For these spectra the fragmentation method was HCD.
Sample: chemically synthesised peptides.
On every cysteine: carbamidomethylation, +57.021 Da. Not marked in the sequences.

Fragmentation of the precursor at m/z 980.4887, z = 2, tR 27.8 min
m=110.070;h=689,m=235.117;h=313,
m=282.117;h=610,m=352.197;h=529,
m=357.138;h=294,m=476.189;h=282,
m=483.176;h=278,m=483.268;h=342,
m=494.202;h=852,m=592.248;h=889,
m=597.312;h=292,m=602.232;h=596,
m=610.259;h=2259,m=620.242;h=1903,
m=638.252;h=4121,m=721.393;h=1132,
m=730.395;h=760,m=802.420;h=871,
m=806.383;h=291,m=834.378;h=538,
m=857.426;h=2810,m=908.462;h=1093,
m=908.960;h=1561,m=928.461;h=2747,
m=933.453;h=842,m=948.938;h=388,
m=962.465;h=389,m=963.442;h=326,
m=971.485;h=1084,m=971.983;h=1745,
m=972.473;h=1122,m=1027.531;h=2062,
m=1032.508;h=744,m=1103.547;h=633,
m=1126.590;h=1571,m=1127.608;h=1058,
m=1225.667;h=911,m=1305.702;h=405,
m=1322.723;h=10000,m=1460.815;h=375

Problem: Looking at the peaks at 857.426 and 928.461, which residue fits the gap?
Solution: Spacing 71.035 -> alanine (A), residue mass 71.037.

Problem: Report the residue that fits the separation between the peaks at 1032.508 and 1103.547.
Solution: With a residue mass of 71.037, alanine (A) matches the gap of 71.039.

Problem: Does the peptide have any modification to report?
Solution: No reportable modification.

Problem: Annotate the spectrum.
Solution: 483.268 = y5; 597.312 = y6; 857.426 = y8; 928.461 = y9; 1027.531 = y10; 1126.590 = y11; 1225.667 = y12; 1322.723 = y13; 730.395 = y14 2+; 802.420 = y16 2+; 908.462 = y18 2+; 357.138 = b4; 638.252 = b7; 834.378 = b9; 933.453 = b10; 1032.508 = b11; 1103.547 = b12; 352.197 = y3-NH3; 1305.702 = y13-NH3; 483.176 = b6-H2O; 620.242 = b7-H2O; 610.259 = a7; 806.383 = a9; 971.485 = parent-H2O 2+; 971.983 = parent-NH3 2+; 235.117 = HP internal; 282.117 = GSH internal; 494.202 = PDGSH internal; 110.070 = imm(H); 908.960 = y18 2+ isotope

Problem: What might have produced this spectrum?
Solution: GSPDGSHPVVVAPYNGGPPR
Estimated probability: 99%